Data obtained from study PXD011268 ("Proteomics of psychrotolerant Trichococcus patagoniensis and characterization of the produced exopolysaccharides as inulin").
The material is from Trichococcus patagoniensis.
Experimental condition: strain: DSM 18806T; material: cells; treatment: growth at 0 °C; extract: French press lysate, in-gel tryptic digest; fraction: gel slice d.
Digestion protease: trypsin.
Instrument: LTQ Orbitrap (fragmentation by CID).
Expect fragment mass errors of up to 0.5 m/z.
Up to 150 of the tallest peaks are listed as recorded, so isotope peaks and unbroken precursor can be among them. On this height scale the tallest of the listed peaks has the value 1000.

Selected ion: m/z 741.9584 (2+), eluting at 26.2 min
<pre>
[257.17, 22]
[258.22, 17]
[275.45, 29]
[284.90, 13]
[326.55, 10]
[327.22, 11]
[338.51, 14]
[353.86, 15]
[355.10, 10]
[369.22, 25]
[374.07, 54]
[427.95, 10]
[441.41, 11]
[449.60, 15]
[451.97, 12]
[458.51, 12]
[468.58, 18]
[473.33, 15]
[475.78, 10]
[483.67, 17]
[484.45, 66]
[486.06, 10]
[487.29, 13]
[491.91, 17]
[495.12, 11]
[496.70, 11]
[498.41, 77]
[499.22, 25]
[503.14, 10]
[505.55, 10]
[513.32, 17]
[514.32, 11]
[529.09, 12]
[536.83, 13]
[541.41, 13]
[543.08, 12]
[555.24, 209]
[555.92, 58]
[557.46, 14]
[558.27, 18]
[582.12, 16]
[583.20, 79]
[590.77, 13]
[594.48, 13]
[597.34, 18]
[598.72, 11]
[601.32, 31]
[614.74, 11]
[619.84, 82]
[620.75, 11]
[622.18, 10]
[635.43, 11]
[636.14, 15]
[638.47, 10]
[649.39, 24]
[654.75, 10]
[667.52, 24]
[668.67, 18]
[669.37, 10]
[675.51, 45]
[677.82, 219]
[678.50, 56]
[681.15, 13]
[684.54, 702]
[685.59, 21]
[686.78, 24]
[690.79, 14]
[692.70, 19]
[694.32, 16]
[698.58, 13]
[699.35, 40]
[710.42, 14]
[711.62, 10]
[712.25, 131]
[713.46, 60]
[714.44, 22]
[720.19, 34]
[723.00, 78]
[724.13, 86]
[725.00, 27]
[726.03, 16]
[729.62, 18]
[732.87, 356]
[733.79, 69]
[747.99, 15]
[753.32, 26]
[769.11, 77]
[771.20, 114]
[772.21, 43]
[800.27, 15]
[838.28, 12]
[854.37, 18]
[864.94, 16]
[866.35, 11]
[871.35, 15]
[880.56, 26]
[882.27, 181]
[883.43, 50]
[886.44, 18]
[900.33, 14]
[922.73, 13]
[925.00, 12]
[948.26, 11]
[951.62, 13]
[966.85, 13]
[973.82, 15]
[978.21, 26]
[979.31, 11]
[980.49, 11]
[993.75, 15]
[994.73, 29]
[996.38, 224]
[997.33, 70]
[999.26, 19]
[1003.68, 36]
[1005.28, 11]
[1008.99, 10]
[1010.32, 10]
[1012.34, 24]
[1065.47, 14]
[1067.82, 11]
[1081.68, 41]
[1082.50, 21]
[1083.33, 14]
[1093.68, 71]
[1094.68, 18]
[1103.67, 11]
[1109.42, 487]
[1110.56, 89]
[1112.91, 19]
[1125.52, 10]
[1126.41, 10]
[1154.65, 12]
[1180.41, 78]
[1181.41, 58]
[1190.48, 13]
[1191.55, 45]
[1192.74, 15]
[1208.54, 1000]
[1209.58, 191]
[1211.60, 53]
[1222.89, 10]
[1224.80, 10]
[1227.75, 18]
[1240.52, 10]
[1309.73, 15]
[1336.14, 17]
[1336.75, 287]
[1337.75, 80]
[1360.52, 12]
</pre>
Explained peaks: 374.07 -> y3 +VKK, 601.32 -> y5 +NI, 771.20 -> y7 +GI, 1211.60 -> y11, 684.54 -> y12(2+) +R, 712.25 -> b6, 769.11 -> b7 +G, 882.27 -> b8 +I, 996.38 -> b9 +N, 1109.42 -> b10 +I, 1208.54 -> b11 +V, 1336.75 -> b12 +K, 257.17 -> y2-H2O, 753.32 -> y7-H2O, 1191.55 -> b11-NH3, 555.24 -> a5 or b10(2+), 732.87 -> prec-H2O(2+), 772.21 -> y7 isotope, 997.33 -> b9 isotope, 1110.56 -> b10 isotope, 1192.74 -> b11-NH3 isotope, 1209.58 -> b11 isotope, 1337.75 -> b12 isotope
Plausible peptides:
1) DRVIVEGINIVKK (confidence 99%)
Mods: none | Mass error: +6.3 ppm | Share of listed intensity explained: 60% | Bond coverage: 9 of 12 | Protein: Large ribosomal subunit protein uL24 (rplX, A0A2T5IP82) | Species: Trichococcus patagoniensis | Order not fixed by the main ion series: V3-E6